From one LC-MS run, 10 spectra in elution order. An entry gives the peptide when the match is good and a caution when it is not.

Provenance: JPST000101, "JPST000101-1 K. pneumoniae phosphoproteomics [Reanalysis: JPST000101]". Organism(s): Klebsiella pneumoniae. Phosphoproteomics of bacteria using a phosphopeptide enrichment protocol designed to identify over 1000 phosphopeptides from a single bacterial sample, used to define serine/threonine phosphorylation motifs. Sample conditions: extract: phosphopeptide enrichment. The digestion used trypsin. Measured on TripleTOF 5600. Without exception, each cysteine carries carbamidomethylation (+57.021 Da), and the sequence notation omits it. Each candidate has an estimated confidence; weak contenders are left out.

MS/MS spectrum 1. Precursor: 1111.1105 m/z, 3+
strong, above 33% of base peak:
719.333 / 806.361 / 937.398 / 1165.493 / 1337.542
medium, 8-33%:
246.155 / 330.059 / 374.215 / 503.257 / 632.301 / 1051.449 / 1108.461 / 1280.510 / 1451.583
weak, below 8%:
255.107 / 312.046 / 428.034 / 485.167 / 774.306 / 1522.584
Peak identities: 806.361 = y7+ | 1165.493 = y11+ | 1337.542 = y13+ | 719.333 = y6+ | 937.398 = y8+ | 503.257 = y4+ | 1280.510 = y12+ | 1108.461 = y10+ | 374.215 = y3+ | 632.301 = y5+ | 1451.583 = y14+ | 246.155 = y2+ | 1051.449 = y9+ | 774.306 = b8+ | 485.167 = b5-NH3+ | 255.107 = b3-H2O+
Proposed sequence: NASNDQSGEGM(ox)LGAGTGMDANGN(deam)GGNMSSEEQAR
Reliability: tentative, 45%
Could also be: NASNDQSGEGMLGAGTGM(ox)DANGN(deam)GGNMSSEEQAR (tentative, 45%)
Too few site-determining ions to place the modification firmly.

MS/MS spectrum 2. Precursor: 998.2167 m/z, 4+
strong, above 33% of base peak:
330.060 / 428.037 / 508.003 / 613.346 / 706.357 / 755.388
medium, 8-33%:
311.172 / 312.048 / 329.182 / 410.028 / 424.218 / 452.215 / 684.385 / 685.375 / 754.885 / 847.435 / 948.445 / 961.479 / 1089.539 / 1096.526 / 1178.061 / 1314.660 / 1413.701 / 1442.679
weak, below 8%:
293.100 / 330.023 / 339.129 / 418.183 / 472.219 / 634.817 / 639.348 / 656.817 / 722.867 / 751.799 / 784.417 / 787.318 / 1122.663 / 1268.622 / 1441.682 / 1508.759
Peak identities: 706.357 = y13++ | 755.388 = y14++ isotope | 613.346 = y6+ | 754.885 = y14++ | 684.385 = y7+ | 961.479 = y9+ | 847.435 = y8+ | 424.218 = y8++ | 1314.660 = y12+ | 452.215 = b5-H3PO4+ | 1178.061 = y22++ | 1089.539 = y10+ | 1508.759 = y14+ | 339.129 = b4-H3PO4+
Proposed sequence: GS(ph)DPIPGAEQYGRPQASAQPQYTPPPQQNYAPQAAAR isolated at M+2
Reliability: tentative, 50%
Could also be: GSDPIPGAEQYGRPQAS(ph)AQPQYTPPPQQNYAPQAAAR isolated at M+2 (speculative, 10%); GSDPIPGAEQY(ph)GRPQASAQPQYTPPPQQNYAPQAAAR isolated at M+2 (speculative, 10%); GSDPIPGAEQYGRPQASAQPQYT(ph)PPPQQNYAPQAAAR isolated at M+2 (speculative, 10%)
Too few site-determining ions to place the modification firmly.

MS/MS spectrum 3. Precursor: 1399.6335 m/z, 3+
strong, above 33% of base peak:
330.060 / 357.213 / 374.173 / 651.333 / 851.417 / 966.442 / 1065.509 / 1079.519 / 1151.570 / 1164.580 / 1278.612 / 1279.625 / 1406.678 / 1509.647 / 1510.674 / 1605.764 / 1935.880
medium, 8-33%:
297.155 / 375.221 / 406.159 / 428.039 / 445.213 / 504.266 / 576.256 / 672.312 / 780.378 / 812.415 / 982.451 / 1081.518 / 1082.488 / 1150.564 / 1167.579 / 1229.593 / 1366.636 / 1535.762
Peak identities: 851.417 = y7+ | 651.333 = y5+ | 374.173 = b3+ | 966.442 = y8+ | 1279.625 = y11+ | 1509.647 = y13+ | 1079.519 = b9+ | 1164.580 = y10+ | 1065.509 = y9+ | 1935.880 = b18+ | 1278.612 = b11+ | 1151.570 = b10+ isotope | 357.213 = y3-H2O+ | 1406.678 = b12+ | 1605.764 = b14+ | 1081.518 = y20-H3PO4++ | 780.378 = y6+ | 445.213 = internal MEIA | 1150.564 = b10+ | 504.266 = y4+ | 375.221 = y3+ | 406.159 = internal EFE
Proposed sequence: LMEIAQQQHAQQQAGSADAQAS(ph)NAKDDDVVDAEFEEVK isolated at M+2
Reliability: fair, 65%
Could also be: LMEIAQQQHAQQQAGS(ph)ADAQASNAKDDDVVDAEFEEVK isolated at M+2 (speculative, 15%); LMEIAQQQHAQQQAGSADAQAS(ph)N(deam)AKDDDVVDAEFEEVK isolated at M+1 (speculative, 5%)

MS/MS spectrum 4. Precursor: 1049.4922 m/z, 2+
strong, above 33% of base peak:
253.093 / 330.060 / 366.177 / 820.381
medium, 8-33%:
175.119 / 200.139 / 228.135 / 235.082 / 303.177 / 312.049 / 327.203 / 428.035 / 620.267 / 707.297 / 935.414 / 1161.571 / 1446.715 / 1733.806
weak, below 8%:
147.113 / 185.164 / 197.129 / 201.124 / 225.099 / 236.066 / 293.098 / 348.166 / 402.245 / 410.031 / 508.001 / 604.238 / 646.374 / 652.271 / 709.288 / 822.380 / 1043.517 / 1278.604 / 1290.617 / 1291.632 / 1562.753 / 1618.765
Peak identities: 253.093 = b2+ | 820.381 = y7+ | 366.177 = b3+ | 1446.715 = y13+ | 175.119 = y1+ | 620.267 = y5+ | 200.139 = internal LN-CO | 707.297 = y6+ | 935.414 = y8+ | 228.135 = internal LN | 1161.571 = y10+ | 235.082 = b2-H2O+ | 225.099 = a2+ | 348.166 = b3-H2O+ | 1618.765 = y15+ | 1291.632 = y11+ isotope | 1278.604 = b12+ | 1290.617 = y11+ | 709.288 = b7+ | 652.271 = b6+ | 201.124 = internal IS
Proposed sequence: DHLNGN(deam)GVEIIDISPMGCR
Reliability: good, 90%
Could also be: DHLN(deam)GNGVEIIDISPMGCR (speculative, 5%)
Too few site-determining ions to place the modification firmly.
Bond coverage: 12 of 18

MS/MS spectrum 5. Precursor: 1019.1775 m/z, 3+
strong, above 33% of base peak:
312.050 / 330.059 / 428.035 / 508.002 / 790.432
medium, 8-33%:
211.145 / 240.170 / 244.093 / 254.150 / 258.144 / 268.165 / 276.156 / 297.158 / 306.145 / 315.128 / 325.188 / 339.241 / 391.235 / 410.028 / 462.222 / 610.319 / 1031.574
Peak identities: 790.432 = y7+ | 1031.574 = y9+ | 258.144 = y2-H2O+ | 462.222 = y4+ | 276.156 = y2+ | 254.150 = b3+
Proposed sequence: VGPISVGPSGGEFSSPSDLHDQLSKLADEK isolated at M+2
Reliability: tentative, 60%

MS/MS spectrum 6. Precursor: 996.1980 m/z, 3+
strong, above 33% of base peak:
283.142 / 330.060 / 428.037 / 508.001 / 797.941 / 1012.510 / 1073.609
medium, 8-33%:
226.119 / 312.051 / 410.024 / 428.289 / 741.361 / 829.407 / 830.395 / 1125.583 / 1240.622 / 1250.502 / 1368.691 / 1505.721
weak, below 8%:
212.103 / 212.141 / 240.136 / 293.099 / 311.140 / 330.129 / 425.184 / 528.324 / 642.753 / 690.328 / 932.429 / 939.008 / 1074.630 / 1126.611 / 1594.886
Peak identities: 1012.510 = y8+ | 1505.721 = y12+ | 1125.583 = y9+ | 1240.622 = y10+ | 829.407 = b9+ | 1368.691 = y11+ | 1126.611 = b12+ | 240.136 = b3-H2O+ | 528.324 = y4+
Proposed sequence: VTGASLENGLLAIELHQDIPEEEKPQR
Reliability: good, 90%
Bond coverage: 8 of 26

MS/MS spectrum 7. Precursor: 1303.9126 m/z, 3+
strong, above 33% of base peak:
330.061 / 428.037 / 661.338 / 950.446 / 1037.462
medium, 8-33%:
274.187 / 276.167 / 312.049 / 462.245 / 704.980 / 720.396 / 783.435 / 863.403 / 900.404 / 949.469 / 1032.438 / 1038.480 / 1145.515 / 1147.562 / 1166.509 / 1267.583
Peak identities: 720.396 = y7+ | 949.469 = y10+ | 863.403 = y18-H2O++ | 1032.438 = b8+ | 1145.515 = b9+
Proposed sequence: TGYSYWHHIYTDGYYQQGYSLGDAMGGDGQLFAGK isolated at M+3
Reliability: tentative, 55%
Could also be: GETQINDM(ox)LTGYGQWEYNVQANNTESSSDQAWTR (speculative, 15%)
More than one peptide fits the precursor and some of the fragments.

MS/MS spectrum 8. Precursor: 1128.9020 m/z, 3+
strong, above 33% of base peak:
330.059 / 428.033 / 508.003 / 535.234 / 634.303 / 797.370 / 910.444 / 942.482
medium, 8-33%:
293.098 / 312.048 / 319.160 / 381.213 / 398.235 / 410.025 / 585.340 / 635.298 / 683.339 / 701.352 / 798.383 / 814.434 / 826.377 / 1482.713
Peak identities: 535.234 = y5+ | 942.482 = b9+ | 797.370 = y7+ | 910.444 = y8+ | 634.303 = y6+ | 1482.713 = y14+ | 319.160 = y3+ | 814.434 = b8+ | 683.339 = b7-H2O+ | 701.352 = b7+ | 398.235 = b4+ | 381.213 = b4-NH3+
Proposed sequence: LGVQSTDIQPSPVSGM(ox)STVLTDSGVLYVTDDGK isolated at M+2
Reliability: good, 90%
Bond coverage: 10 of 32

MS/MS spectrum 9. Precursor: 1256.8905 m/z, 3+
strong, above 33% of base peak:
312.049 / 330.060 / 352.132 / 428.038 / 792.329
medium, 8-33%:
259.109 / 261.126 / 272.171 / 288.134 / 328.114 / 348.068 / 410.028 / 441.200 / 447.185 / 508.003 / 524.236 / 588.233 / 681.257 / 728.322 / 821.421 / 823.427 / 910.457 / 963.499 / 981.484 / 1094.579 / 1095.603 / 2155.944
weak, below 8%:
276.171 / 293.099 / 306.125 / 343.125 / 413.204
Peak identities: 792.329 = y6+ | 352.132 = y2+ | 328.114 = internal DDP | 447.185 = internal DPYA | 288.134 = y2-CH4SO+ | 588.233 = internal PDDLM(ox) | 1094.579 = b11+ | 823.427 = b8+ | 963.499 = b10-H2O+ | 2155.944 = b20+ | 981.484 = b10+ | 910.457 = b9+ | 728.322 = y6-CH4SO+ | 343.125 = b4-H2O+
Proposed sequence: DASSIVLHSALSQDEQDEDDPYADFKVPDDLM(ox)W isolated at M+1
Reliability: tentative, 55%

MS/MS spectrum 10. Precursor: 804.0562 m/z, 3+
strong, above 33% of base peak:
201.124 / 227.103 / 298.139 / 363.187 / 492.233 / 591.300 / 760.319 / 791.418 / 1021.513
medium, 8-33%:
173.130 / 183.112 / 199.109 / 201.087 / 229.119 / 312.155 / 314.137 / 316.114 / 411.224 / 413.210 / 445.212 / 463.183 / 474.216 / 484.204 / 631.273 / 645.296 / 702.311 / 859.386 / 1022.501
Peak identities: 298.139 = internal PEA | 363.187 = y3+ | 492.233 = y4+ | 591.300 = y5+ | 227.103 = internal PE | 791.418 = y7+ | 1021.513 = y9+ | 201.124 = internal VT | 229.119 = internal EV | 631.273 = b6+ | 445.212 = internal PEAF | 463.183 = internal FAED | 702.311 = b7+ | 316.114 = internal AED | 474.216 = y4-H2O+ | 484.204 = b5+ | 173.130 = internal VT-CO | 199.109 = internal PE-CO | 183.112 = internal VT-H2O | 201.087 = internal EA
Proposed sequence: ADPEAFAEDVIEVTETVVESEK isolated at M+3
Reliability: good, 85%
Bond coverage: 8 of 21